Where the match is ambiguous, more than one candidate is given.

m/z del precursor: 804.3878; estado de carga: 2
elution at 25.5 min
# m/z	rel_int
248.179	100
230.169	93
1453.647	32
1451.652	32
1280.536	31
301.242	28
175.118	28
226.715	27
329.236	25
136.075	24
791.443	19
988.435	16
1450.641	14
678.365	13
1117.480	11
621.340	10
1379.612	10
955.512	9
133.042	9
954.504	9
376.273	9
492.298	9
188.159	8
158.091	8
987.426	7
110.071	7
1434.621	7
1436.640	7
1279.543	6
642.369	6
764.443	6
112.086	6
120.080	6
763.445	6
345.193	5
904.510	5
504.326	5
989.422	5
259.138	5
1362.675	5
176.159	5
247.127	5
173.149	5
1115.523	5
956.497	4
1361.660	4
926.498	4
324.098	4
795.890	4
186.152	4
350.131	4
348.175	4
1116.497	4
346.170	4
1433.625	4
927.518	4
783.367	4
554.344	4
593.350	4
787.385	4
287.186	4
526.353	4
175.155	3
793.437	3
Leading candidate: [TMT6plex]-VYEGLYC[Carbamidomethyl]MSTR
Chance of being right: 99%
Alternative assignments: -
Modified residues: a TMT 6/10/11-plex tag on the N-terminus and carbamidomethylation on C7
Elemental formula: C67[13C]4H111N16[15N]O21S2
Monoisotopic mass: 1606.7686 Da
Matched intensity: 43%
Bonds covered: 7 of 10
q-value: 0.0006
Protein match: 26S proteasome non-ATPase regulatory subunit 6 homolog (RPN7, Q93Y35)
Residues: 180-190
Taxon: Arabidopsis thaliana
Stretches of unproven order: C7-T10
Fragment matches:
- 112.086: imm. R-NH3
- 133.042: imm. C(cam)
- 136.075: imm. Y
- 158.091: y1-NH3
- 175.118: y1
- 230.169: tag ion
- 259.138: y2-NH3
- 301.242: a1
- 329.236: b1
- 346.170: y3-NH3
- 350.131: int YEG
- 492.298: b2
- 593.350: a3
- 621.340: b3
- 678.365: b4
- 763.445: a5
- 791.443: b5
- 954.504: b6
- 955.512: b6 isotope
- 987.426: y8
- 1279.543: y10

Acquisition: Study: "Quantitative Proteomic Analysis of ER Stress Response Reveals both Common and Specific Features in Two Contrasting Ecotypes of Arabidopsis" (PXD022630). The material is from Arabidopsis thaliana. Recorded for this sample: material: whole seedlings. Digestion: trypsin. These are HCD spectra acquired on Q Exactive.